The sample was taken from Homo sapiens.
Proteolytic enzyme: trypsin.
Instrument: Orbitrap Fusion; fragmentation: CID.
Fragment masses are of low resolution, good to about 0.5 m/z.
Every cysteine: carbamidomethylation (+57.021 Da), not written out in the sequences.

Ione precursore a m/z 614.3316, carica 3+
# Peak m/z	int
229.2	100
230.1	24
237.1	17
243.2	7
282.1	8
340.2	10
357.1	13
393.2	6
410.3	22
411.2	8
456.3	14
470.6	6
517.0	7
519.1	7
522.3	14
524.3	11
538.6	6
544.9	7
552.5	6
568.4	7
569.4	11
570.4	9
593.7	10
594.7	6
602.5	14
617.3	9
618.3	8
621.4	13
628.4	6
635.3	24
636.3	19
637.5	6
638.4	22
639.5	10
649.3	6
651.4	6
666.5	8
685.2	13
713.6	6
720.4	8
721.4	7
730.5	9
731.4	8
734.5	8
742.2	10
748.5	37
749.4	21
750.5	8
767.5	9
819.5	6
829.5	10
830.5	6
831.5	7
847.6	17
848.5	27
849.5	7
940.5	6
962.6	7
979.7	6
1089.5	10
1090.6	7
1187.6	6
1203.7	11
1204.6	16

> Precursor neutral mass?
Evaluating 3 × (m/z − 1.00728) gives 1839.973 Da.

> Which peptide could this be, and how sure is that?
1) TYQELLVNQNPIAQPL (0.99)

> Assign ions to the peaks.
  229.2 y2
  237.1 a2
  340.2 y3-NH3
  393.2 b3
  410.3 y4-H2O
  522.3 b4
  524.3 y5-NH3
  602.5 b10(2+)
  617.3 b5-H2O
  621.4 y6-NH3
  635.3 b5
  638.4 y6
  639.5 y6 iso1
  730.5 b6-H2O
  734.5 y7-H2O
  748.5 b6
  749.4 b6 iso1
  819.5 a7
  829.5 b7-H2O
  847.6 b7
  1089.5 b9
  1090.6 b9 iso1
  1203.7 b10

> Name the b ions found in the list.
b3, b4, b5, b6, b7, b9 and b10.